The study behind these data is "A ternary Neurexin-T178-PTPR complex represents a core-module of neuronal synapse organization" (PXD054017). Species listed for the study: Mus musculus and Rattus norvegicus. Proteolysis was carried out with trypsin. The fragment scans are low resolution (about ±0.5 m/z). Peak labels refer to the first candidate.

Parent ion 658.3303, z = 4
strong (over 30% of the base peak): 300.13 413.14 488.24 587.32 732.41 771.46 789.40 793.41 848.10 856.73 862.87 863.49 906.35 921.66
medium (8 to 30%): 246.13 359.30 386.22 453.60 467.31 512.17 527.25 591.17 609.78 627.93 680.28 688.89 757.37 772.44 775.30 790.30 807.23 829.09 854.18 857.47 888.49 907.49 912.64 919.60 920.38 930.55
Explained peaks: 771.46 [y7], 789.40 [y15++], 848.10 [b17-H2O++], 587.32 [y5], 793.41 [b8], 906.35 [b9], 921.66 [b18-H2O++], 732.41 [y14++], 862.87 [y16++], 488.24 [y4], 856.73 [b17++], 688.89 [y13++], 930.55 [b18++], 680.28 [b7], 919.60 [y17++], 772.44 [y7 isotope], 775.30 [b8-H2O], 907.49 [b9 isotope], 627.93 [b12++], 359.30 [y3], 888.49 [b9-H2O], 386.22 [y7++], 246.13 [y2]
Best match: TTSADGFILFNSGDGNDFIAVELVK
Probability: 0.90
Not ruled out: none found
PTMs: none
Elemental formula: C118H180N28O40
Backbone bonds with an ion: 12 of 24
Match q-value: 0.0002
Order not fixed by the main ion series: T1-F7, G13-D17, I19-A20, V24-K25